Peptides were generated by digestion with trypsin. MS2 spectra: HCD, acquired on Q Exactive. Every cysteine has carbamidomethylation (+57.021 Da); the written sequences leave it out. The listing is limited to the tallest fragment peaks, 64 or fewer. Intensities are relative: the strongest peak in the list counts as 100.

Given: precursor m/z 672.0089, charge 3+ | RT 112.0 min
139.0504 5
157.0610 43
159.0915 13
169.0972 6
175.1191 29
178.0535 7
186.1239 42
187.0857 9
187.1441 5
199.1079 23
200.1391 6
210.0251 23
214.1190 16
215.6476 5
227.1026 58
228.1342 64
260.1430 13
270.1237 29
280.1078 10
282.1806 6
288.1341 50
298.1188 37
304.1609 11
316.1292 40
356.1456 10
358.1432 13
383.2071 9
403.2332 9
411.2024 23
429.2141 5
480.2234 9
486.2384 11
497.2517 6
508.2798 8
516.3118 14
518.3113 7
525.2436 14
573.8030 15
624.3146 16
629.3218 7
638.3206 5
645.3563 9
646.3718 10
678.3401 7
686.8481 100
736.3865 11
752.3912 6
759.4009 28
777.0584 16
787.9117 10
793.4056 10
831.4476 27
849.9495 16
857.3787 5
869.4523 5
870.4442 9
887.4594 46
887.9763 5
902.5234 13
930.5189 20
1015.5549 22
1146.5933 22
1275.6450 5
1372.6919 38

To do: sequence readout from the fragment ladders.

At charge 3+, a precursor m/z of 672.0089 gives a neutral mass of 2013.005 Da.

y ladder (C-terminus first), start = water + proton (19.018):
y1 175.1191: +156.1013 = R
y2 304.1609: +129.0418 = E
y3 403.2332: +99.0723 = V
y4 516.3118: +113.0786 = L/I
y5 645.3563: +129.0445 = E
y6 759.4009: +114.0446 = N
y7 887.4594: +128.0585 = Q
y8 1015.5549: +128.0955 = K
y9 1146.5933: +131.0384 = M
y10 1275.6450: +129.0517 = E
y11 1372.6919: +97.0469 = P
Remainder from the last y ion to MH+: 641.32 = an unassigned stretch

b series from the N-terminal end, starting value H+ (1.007):
b2 316.1292: +315.1219 = a gap that could be E + W
b3 429.2141: +113.0849 = L/I

From b 429.2141, y 1372.6919 and the neutral mass: 213.11 = a gap that could be G + R, or N + V

So far the sequence reads (315.1219 Da)L(213.11 Da)PEMKQNELVER, with masses in place of the unread parts. Read L as L or I.

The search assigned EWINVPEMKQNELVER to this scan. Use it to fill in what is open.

EW accounts for the 315.1219 gap (calc. 315.122).
NV accounts for the 213.11 gap (calc. 213.111).
The peptide's calculated mass is 2012.999 Da.

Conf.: 0.99
Ion assignments: 159.0915 -> imm(W), 175.1191 -> y1, 186.1239 -> internal NV-CO, 199.1079 -> internal PE-CO, 200.1391 -> internal IN-CO, 214.1190 -> internal NV, 227.1026 -> internal PE, 228.1342 -> internal IN, 260.1430 -> internal MK, 288.1341 -> a2, 298.1188 -> b2-H2O, 304.1609 -> y2, 316.1292 -> b2, 358.1432 -> internal PEM, 403.2332 -> y3, 411.2024 -> b3-H2O, 429.2141 -> b3, 486.2384 -> internal PEMK, 508.2798 -> y8++, 516.3118 -> y4, 525.2436 -> b4-H2O, 573.8030 -> y9++, 624.3146 -> b5-H2O, 629.3218 -> y10-H2O++, 638.3206 -> y10++, 645.3563 -> y5, 678.3401 -> y11-NH3++, 686.8481 -> y11++, 736.3865 -> y12++, 759.4009 -> y6, 793.4056 -> y13++, 849.9495 -> y14++, 869.4523 -> y7-H2O, 870.4442 -> y7-NH3, 887.4594 -> y7, 1015.5549 -> y8, 1146.5933 -> y9, 1275.6450 -> y10, 1372.6919 -> y11